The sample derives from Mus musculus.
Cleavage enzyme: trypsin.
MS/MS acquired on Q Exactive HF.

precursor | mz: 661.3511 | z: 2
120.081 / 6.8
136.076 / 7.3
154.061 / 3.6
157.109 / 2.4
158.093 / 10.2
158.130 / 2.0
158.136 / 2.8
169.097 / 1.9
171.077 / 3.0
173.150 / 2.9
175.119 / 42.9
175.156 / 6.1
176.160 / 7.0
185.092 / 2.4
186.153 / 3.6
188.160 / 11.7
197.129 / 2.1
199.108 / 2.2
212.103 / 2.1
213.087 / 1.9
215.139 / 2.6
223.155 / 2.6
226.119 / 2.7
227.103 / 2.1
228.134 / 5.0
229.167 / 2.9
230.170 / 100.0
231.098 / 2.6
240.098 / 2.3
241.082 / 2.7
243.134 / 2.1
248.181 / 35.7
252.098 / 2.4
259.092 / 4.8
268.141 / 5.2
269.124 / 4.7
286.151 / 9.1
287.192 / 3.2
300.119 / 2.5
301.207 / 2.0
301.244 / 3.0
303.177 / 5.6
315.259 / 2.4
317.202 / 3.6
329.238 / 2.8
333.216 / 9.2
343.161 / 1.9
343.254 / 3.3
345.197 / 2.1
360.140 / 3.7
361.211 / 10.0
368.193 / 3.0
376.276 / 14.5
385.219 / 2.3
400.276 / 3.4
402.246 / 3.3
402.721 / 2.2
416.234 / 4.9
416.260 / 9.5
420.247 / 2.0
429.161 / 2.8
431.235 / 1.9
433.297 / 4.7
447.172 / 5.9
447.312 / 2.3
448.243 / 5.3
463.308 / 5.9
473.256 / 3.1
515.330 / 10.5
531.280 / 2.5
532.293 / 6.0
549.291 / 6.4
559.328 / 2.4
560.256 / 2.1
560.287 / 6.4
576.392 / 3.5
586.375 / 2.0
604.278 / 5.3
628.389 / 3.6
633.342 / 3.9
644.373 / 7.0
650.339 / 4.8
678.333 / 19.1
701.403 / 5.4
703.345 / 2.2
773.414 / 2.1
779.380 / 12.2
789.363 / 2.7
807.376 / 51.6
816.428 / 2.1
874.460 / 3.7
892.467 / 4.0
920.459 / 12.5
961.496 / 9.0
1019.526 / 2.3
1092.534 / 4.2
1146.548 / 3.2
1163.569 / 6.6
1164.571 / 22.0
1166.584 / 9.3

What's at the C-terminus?
Arginine, written R.

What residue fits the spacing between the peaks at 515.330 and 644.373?
The spacing of 129.043 matches glutamate (E), whose residue mass is 129.043.

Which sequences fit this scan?
[TMT6plex]-MSTEEIVQR, secure

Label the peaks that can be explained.
y1 175.119, y2 303.177, y3 402.246, y4 515.330, y5 644.373, y6 773.414, y7 874.460, y8 961.496, b1 361.211, b2 448.243, b3 549.291, b4 678.333, b5 807.376, b6 920.459, b7 1019.526, y1-H2O 157.109, y1-NH3 158.093, y2-NH3 286.151, y3-NH3 385.219, b3-H2O 531.280, b5-H2O 789.363, a1 333.216, a2 420.247, a4 650.339, a5 779.380, a6 892.467, internal TEE 360.140, internal STEE 447.172, intact tag 230.170

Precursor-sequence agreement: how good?
From the calculated m/z, 661.3528, an error of -2.6 ppm follows.

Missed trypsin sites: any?
Missed sites: 0.

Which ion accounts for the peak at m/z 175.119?
m/z 175.119: y1, the last residue (R), charge 1+.

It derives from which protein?
26S proteasome regulatory subunit 6A (Psmc3, O88685), residues 39 to 47.